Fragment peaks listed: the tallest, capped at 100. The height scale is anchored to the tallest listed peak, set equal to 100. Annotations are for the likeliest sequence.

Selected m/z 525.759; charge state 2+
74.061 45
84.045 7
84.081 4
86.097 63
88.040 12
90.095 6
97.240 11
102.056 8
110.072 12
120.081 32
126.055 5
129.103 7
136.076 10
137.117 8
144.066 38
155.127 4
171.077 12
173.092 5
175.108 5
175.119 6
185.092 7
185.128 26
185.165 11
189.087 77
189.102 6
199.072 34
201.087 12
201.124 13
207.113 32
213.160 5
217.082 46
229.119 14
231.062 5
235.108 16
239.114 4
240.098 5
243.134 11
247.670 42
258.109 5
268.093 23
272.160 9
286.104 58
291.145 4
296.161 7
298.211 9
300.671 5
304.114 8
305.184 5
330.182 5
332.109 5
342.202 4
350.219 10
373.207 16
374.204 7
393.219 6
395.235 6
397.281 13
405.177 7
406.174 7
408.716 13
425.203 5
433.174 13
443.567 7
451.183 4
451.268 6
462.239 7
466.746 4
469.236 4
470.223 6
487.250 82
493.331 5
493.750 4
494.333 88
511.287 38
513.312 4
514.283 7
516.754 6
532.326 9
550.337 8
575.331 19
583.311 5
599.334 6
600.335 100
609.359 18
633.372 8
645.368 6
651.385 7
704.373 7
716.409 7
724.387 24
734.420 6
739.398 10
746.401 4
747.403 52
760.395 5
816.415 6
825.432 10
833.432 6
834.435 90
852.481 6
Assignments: y(1) +R[Label:13C(6)15N(4)] 185.128 | y(2) +S 272.160 | y(3) +T 373.207 | y(4) +N 487.250 | y(5) +L 600.335 | y(5)++ 300.671 | y(6) +F 747.403 | y(6)++ 374.204 | y(7) +S 834.435 | b(2) +DT 217.082 | b(3) +S 304.114 | b(4) +F 451.183 | y(4)-H2O 469.236 | y(4)-NH3 470.223 | y(5)-NH3 583.311 | y(7)-H2O++ 408.716 | b(2)-H2O 199.072 | b(3)-H2O 286.104 | b(4)-H2O 433.174 | a(1) 88.040 | a(2) 189.087 | parent-H2O++ 516.754 | int. SF-CO 207.113 | int. SF 235.108 | int. SFLN 462.239 | imm(T) 74.061 | imm(L/I) 86.097 | imm(F) 120.081
Leading candidate: DTSFLNTSR[Label:13C(6)15N(4)]
Estimated confidence: 99%
Close rivals: none
Mods: a heavy SILAC label on R9 | Calculated monoisotopic mass: 1049.5017 Da | Share of listed intensity explained: 54% | Source protein: GH11341p (Rpn5, Q9V3Z4) | Taxon: Drosophila melanogaster

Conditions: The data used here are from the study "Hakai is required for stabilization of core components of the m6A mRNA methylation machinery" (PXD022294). The specimen is from Drosophila melanogaster. Sample conditions: strain: S2R+; material: cells; silac mix: Hakai knockdown (heavy) vs lacZ control knockdown (light), forward. Protease: trypsin. Setup: Q Exactive Plus, HCD.